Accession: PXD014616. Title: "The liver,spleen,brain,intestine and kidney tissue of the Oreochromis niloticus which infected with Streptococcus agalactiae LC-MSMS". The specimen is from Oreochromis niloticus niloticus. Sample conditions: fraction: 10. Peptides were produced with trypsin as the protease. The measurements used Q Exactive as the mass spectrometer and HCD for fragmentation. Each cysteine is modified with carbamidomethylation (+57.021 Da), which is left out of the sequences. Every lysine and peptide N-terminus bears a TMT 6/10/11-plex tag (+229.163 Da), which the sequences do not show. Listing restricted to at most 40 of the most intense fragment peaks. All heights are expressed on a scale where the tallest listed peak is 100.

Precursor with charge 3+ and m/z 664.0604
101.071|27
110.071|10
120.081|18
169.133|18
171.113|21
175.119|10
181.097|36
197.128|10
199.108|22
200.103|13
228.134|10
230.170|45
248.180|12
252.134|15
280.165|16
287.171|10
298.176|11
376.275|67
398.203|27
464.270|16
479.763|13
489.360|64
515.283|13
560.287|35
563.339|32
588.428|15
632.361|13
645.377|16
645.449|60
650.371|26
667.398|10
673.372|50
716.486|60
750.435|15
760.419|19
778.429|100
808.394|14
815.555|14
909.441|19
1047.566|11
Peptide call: FSVSQPTAQVAGVLK
Match probability: 0.99
Chemical formula: C85[13C]8H154N20[15N]2O25
Intensity explained: 72%
Cleavages seen: 11 of 14
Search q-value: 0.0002
Organism: Oreochromis niloticus
Residues whose order the peaks leave open: F1-S2, P6-A8
Fragment assignments:
101.071|27 <Imm-Q>
110.071|10 <?>
120.081|18 <Imm-F>
169.133|18 <?>
171.113|21 <int(VA)>
175.119|10 <?>
181.097|36 <int(PT-H2O)>
197.128|10 <?>
199.108|22 <int(PT)>
200.103|13 <int(AQ)>
228.134|10 <int(QV)>
230.170|45 <cleaved tag>
248.180|12 <?>
252.134|15 <?>
280.165|16 <?>
287.171|10 <?>
298.176|11 <?>
376.275|67 <y1>
398.203|27 <int(QPTA)>
464.270|16 <b2>
479.763|13 <?>
489.360|64 <y2>
515.283|13 <?>
560.287|35 <?>
563.339|32 <b3>
588.428|15 <y3>
632.361|13 <b4-H2O>
645.377|16 <?>
645.449|60 <y4>
650.371|26 <b4>
667.398|10 <?>
673.372|50 <?>
716.486|60 <y5>
750.435|15 <a5>
760.419|19 <b5-H2O>
778.429|100 <b5>
808.394|14 <?>
815.555|14 <y6>
909.441|19 <?>
1047.566|11 <b8>
Likely interfering peptide: EGGSIPVTLTFQEATGR/3 at m/z 664.69, with y1 (175.119) | b4 (560.287) | b5 (673.372) | y7 (808.394) | y8 (909.441)